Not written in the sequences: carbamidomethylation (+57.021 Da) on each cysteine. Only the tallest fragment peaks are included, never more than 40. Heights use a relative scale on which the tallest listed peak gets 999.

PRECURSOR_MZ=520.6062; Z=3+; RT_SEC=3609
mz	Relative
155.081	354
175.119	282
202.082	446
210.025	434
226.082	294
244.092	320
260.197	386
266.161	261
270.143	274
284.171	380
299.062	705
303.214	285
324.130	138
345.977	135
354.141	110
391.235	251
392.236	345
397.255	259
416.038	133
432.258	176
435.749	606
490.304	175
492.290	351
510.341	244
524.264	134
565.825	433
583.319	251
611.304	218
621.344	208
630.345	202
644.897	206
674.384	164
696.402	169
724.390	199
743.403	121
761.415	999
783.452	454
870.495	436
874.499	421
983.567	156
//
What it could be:
* SNLENQISEIEKR 0.99
Bond coverage: 7 of 12
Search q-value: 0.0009
Source protein: Leucine-rich repeat-containing protein DDB_G0290503 isoform X1 (LOC106569441, A0ABM3CUI0)
Protein positions: 651-663
Taxon: Salmo salar
Stretches of unproven order: S1-N2, L3-Q6, E9-I10
Peak identities: 175.12: y1, 303.21: y2, 432.26: y3, 674.38: y5, 761.42: y6, 874.50: y7, 202.08: b2, 743.40: y6-H2O

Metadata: The specimen is from Salmo salar. Experimental condition: material: blood plasma. Enzymatic digestion was performed using trypsin. The experiment used Q Exactive as its mass spectrometer.